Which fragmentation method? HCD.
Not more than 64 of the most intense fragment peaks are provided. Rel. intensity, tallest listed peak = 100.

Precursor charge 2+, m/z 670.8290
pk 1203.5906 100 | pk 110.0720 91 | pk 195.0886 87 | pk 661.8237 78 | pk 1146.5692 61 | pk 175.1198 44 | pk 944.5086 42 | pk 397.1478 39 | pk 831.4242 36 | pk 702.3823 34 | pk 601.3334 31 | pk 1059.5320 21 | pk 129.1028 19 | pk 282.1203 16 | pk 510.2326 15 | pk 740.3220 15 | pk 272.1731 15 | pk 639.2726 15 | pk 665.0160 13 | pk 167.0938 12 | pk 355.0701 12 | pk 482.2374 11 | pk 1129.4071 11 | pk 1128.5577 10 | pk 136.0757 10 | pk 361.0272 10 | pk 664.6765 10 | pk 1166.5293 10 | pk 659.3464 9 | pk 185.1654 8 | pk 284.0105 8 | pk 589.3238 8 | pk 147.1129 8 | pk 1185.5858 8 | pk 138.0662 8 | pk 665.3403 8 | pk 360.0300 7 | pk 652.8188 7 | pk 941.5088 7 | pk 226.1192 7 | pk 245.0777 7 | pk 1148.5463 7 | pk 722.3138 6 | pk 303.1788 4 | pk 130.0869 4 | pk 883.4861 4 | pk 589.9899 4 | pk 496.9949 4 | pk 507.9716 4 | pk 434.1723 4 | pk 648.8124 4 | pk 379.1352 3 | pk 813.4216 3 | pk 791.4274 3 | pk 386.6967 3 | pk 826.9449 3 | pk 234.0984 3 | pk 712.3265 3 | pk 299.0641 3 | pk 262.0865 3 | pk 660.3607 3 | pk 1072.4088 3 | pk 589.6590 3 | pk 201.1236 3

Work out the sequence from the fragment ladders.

With m/z 670.8290 and charge 2+, the precursor has a neutral mass of 1339.643 Da.

Start at 19.018 (water plus a proton) and follow the y series from the C-terminus:
y1 175.1198: +156.1020 = R
y? 601.3334: +426.2136 = a gap (residues unknown)
y? 702.3823: +101.0489 = T
y? 831.4242: +129.0419 = E
y? 944.5086: +113.0844 = L/I
y? 1059.5320: +115.0234 = D
y? 1146.5692: +87.0372 = S
y? 1203.5906: +57.0214 = G
Spacing between the final y ion and MH+: 137.06 = H

b series, N-terminal end first, starting from the mass of a proton (1.007):
b2 195.0886: +194.0813 = a gap that may be G + H (this step gives no order)
b3 282.1203: +87.0317 = S
b4 397.1478: +115.0275 = D
b5 510.2326: +113.0848 = L/I
b6 639.2726: +129.0400 = E
b7 740.3220: +101.0494 = T
b? 1166.5293: +426.2073 = a gap (residues unknown)
How far from the last b ion to MH+ minus water? 156.11 = R

These singly charged ions give only part of the sequence: HGSDLET[426.2073]R. Any L could be I.

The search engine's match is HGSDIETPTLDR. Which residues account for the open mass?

PTLD accounts for the 426.2073 gap (calc. 426.211).
Peptide mass: 1339.637 Da (calculated).

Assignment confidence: 0.99
Labelled peaks:
1203.5906 → y11
110.0720 → H immonium
195.0886 → b2
661.8237 → prec-18^2
1146.5692 → y10
175.1198 → y1
944.5086 → y8
397.1478 → b4
831.4242 → y7
702.3823 → y6
601.3334 → y5
1059.5320 → y9
282.1203 → b3
510.2326 → b5
740.3220 → b7
639.2726 → b6
167.0938 → a2
482.2374 → a5
1128.5577 → y10-18
1166.5293 → b11
1185.5858 → y11-18
722.3138 → b7-18
379.1352 → b4-18
712.3265 → a7